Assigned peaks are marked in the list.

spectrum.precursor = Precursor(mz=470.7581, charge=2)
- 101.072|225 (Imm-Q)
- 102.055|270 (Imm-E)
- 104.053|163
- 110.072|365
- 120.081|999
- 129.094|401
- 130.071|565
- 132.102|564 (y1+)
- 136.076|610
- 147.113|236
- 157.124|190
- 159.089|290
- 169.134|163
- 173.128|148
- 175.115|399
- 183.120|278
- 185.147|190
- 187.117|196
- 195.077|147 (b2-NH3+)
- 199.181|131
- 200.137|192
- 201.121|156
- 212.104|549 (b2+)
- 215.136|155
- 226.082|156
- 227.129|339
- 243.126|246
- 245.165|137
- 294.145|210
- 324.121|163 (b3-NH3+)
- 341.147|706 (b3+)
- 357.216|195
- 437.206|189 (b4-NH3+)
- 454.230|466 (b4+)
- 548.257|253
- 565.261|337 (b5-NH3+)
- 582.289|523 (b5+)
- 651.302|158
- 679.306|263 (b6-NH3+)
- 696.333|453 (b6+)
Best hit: NPELQNLL
Estimated confidence: firm, 99%
Calculated monoisotopic mass: 939.5025 Da | Precursor error: -1.0 ppm | Intensity explained: 39% | Cleavages seen: 6 of 7 | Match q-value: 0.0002 | Organism: Homo sapiens | Specificity: one end was not made by the enzyme

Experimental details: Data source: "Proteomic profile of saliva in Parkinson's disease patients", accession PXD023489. In terms of species, the sample is from Homo sapiens. Saliva in urea buffer, reduced with TCEP, alkylated with IAA, SP3 bead cleanup, trypsin/Lys-C digestion; nanoAcquity BEH C18 nanoLC (160 min gradient) coupled to Q Exactive, data-dependent top-12, label-free. Sample details: material: saliva. The protein sample was treated with trypsin for digestion. Measured on Q Exactive.